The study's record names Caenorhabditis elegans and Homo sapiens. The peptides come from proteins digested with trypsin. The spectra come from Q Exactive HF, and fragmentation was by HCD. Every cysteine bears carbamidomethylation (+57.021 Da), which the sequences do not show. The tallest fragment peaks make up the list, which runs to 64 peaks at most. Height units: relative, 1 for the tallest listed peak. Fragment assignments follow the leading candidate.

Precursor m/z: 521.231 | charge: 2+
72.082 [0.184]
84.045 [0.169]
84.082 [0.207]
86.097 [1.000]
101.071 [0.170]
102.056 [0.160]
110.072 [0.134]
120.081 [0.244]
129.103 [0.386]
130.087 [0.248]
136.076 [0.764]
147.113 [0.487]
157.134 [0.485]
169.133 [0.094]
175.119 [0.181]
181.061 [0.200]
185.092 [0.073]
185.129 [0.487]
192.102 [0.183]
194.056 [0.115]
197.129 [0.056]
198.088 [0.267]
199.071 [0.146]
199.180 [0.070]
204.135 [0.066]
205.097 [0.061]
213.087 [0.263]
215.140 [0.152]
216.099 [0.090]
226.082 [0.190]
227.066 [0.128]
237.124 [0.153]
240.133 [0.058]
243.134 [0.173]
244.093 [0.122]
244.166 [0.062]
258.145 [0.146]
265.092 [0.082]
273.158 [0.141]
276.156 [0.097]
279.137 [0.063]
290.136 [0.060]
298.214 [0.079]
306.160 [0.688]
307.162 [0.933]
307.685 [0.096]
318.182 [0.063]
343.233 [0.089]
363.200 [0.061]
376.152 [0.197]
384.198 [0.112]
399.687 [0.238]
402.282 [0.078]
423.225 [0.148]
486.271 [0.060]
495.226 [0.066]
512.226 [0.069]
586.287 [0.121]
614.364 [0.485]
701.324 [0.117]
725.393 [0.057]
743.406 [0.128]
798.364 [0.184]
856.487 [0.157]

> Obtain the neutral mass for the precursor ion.
Neutral mass = 2 × (m/z − 1.00728) = 1040.447 Da.

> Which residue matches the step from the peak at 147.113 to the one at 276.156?
Delta = 129.043; match: glutamate (E) (residue mass 129.043).

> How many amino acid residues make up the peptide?
Its length is 8 residues.

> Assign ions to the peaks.
mz,ion
84.045,immonium E-H2O
84.082,immonium K-NH3
101.071,a1
102.056,immonium E
120.081,immonium F
129.103,y1-H2O
130.087,y1-NH3
136.076,immonium Y
147.113,y1
216.099,a2
226.082,b2-H2O
227.066,b2-NH3
244.093,b2
258.145,y2-H2O
276.156,y2
376.152,internal-PDY
399.687,y6++
423.225,y3
512.226,precursor-H2O++
586.287,y4
798.364,y6

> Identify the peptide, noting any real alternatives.
QDPDYFEK
Confidence in the match: 99%
Next best: none

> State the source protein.
Small ribosomal subunit protein uS15m (mrps-15, Q9NAP9, Caenorhabditis elegans), residues 34 to 41.

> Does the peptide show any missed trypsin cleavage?
None present.